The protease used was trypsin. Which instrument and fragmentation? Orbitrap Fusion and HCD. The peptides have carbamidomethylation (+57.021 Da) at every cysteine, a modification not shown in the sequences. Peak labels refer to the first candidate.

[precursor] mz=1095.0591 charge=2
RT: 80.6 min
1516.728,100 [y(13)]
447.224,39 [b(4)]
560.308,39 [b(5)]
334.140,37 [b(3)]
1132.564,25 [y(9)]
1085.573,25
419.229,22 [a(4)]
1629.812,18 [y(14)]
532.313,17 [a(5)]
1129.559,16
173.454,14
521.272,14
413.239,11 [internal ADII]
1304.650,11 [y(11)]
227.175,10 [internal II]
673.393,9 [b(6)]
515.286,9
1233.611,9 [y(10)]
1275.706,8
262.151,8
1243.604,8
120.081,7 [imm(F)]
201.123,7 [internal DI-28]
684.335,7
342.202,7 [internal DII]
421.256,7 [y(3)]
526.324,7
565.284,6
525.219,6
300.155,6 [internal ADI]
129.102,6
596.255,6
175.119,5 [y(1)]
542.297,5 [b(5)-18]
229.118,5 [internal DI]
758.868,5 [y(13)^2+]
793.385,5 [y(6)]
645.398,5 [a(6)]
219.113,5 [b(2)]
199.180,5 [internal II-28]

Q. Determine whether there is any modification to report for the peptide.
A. No modification to report.

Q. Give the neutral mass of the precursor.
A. 2188.104 Da, calculated as (m/z − 1.00728) × 2.

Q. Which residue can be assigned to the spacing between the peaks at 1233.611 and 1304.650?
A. Taking the difference yields 71.039, in agreement with alanine (A), residue mass 71.037.

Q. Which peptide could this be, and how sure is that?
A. FADIILPDATPLEQEDFVR, 0.99